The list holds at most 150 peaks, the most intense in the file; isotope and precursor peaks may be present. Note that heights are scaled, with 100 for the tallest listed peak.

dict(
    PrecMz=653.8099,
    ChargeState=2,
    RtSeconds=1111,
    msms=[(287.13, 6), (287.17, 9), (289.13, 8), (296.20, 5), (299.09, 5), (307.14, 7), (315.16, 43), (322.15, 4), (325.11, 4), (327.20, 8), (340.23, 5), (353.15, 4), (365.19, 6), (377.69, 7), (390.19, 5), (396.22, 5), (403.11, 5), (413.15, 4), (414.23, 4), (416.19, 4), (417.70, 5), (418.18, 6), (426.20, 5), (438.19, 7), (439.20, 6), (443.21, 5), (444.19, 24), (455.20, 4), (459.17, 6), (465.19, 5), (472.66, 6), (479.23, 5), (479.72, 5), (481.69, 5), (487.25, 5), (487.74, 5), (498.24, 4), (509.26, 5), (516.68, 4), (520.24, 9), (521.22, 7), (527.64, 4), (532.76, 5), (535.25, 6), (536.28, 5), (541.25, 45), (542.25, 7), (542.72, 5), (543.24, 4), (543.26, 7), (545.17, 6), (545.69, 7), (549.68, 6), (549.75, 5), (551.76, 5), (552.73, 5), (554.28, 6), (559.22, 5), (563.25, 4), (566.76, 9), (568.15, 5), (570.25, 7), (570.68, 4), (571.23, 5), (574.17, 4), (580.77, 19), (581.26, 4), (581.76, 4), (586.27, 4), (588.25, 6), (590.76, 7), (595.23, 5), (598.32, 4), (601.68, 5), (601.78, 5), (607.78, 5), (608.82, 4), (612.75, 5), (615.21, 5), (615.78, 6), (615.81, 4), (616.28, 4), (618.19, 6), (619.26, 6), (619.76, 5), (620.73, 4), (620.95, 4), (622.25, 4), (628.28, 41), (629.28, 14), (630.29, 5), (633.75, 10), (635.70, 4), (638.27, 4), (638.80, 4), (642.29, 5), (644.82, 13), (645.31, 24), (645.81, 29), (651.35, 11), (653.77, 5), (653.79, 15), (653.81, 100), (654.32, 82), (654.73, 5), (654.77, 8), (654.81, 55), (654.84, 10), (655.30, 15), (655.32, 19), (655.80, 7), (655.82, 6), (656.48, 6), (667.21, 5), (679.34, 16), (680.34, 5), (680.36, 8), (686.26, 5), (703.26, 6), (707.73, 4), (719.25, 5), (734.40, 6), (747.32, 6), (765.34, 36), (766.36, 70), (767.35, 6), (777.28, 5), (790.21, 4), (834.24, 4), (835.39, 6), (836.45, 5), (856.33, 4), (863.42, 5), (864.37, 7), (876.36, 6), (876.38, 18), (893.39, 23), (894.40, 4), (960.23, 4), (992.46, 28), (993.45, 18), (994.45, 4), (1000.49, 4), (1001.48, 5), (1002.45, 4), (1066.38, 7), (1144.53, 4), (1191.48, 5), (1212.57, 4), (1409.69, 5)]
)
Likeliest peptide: SNIVQHSPHC[Carbamidomethyl]K
Conf.: 0.99
Modifications: carbamidomethylation on C10; Calculated monoisotopic mass: 1305.6248 Da; Precursor error: -15.0 ppm; Matched intensity: 41%; Cleavage: one end was not made by the enzyme; Order not shown by the fragments: S1-I3, C10-K11
Peak annotations: y3 at 444.19; y4 at 541.25; y5 at 628.28; y6 at 765.34; y7 at 893.39; y8 at 992.46; b3 at 315.16; b4 at 414.23; b6 at 679.34; b8 at 863.42; b9 at 1000.49; y2-H2O at 289.13; y6-H2O at 747.32; y7-NH3 at 876.36; y7-H2O++ at 438.19; y10-NH3++ at 601.78; b4-H2O at 396.22; a3 at 287.17; a6 at 651.35; p++ at 653.81; int(NIV) at 327.20; int(QHS) at 353.15; int(VQH) at 365.19; y4 M+1 at 542.25; y5 M+1 at 629.28; y5 M+2 at 630.29; p++ M+1 at 654.32; b6 M+1 at 680.34; y7 M+1 at 894.40; y8 M+1 at 993.45; y8 M+2 at 994.45

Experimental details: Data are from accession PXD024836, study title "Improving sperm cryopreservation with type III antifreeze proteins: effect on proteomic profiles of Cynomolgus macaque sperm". The peptides come from proteins digested with trypsin. Mass spectrometer: timsTOF Pro.